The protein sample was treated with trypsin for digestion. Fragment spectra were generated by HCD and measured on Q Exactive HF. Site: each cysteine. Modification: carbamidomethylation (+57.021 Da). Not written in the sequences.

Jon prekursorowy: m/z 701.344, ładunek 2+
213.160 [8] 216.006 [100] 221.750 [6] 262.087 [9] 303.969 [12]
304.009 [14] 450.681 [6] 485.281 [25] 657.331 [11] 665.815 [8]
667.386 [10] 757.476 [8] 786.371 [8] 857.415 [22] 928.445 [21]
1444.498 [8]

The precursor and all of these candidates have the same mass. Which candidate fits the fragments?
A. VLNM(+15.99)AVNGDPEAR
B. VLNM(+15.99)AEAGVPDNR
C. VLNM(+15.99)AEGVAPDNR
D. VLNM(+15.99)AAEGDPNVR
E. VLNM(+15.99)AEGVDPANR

D - VLNM(+15.99)AAEGDPNVR.

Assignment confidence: secure, 99%
Peak assignments:
* 485.281 = y4
* 857.415 = y8
* 928.445 = y9
* 657.331 = y6
* 786.371 = y7
* 213.160 = b2